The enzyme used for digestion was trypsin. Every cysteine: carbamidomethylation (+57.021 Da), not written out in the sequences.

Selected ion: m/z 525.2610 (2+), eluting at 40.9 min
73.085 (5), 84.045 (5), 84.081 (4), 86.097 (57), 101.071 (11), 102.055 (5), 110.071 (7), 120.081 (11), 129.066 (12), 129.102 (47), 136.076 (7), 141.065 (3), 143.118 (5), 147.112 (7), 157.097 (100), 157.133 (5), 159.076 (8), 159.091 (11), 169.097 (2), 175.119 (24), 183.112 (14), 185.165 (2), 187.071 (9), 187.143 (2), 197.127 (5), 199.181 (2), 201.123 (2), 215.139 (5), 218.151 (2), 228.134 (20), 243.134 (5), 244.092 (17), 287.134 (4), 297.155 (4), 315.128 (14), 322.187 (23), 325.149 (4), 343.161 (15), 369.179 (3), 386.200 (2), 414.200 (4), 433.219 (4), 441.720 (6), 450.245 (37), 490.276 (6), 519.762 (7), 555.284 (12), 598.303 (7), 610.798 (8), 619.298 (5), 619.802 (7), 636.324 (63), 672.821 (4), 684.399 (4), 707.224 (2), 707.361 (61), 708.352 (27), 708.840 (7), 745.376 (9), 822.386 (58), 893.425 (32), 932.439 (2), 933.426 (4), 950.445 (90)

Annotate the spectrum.
84.045 [immonium Q-NH3], 101.071 [immonium Q], 120.081 [immonium F], 129.066 [internal GA], 129.102 [a2], 157.097 [b2], 159.076 [internal AD-CO], 159.091 [immonium W], 175.119 [y1], 187.071 [internal AD], 228.134 [b3], 244.092 [internal GAD], 315.128 [internal GADA], 322.187 [y2], 325.149 [b4-H2O], 343.161 [b4], 386.200 [a5], 414.200 [b5], 433.219 [y3-NH3], 450.245 [y3], 619.298 [y4-NH3], 636.324 [y4], 707.361 [y5], 822.386 [y6], 893.425 [y7], 932.439 [y8-H2O], 933.426 [y8-NH3], 950.445 [y8]

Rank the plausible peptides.
VGADAWQFR (99%)

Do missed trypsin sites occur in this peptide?
Zero missed sites.

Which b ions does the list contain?
b2, b3, b4 and b5.